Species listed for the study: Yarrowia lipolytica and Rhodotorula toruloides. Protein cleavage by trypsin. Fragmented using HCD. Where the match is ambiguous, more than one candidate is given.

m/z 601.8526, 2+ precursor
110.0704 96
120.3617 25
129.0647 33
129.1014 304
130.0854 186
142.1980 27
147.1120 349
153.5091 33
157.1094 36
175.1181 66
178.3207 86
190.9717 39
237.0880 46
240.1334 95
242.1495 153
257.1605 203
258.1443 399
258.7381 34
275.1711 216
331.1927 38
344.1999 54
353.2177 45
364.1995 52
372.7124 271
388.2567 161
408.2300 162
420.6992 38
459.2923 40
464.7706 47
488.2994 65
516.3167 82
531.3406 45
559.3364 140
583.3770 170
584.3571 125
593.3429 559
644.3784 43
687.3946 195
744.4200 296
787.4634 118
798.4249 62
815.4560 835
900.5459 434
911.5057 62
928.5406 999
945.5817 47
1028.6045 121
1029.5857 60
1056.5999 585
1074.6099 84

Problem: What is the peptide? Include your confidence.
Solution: RLAFAQGALQK
Assignment confidence: 99%

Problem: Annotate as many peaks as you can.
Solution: 147.1120 y1, 275.1711 y2, 388.2567 y3, 459.2923 y4, 516.3167 y5, 644.3784 y6, 488.2994 b4, 559.3364 b5, 687.3946 b6, 344.1999 b6(2+), 744.4200 b7, 372.7124 b7(2+), 815.4560 b8, 408.2300 b8(2+), 928.5406 b9, 464.7706 b9(2+), 1056.5999 b10, 129.1014 y1-18, 130.0854 y1-17, 257.1605 y2-18, 258.1443 y2-17, 1029.5857 y10-17, 364.1995 b7-17(2+), 798.4249 b8-17, 911.5057 b9-17, 531.3406 a5, 787.4634 a8, 900.5459 a9, 1028.6045 a10, 593.3429 parent-17(2+), 129.0647 internal GA, 242.1495 internal LQ

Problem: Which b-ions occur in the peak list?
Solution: b4, b5, b6, b7, b8, b9 and b10.

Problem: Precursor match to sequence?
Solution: Theoretical m/z 601.8538; mass error -2.1 ppm.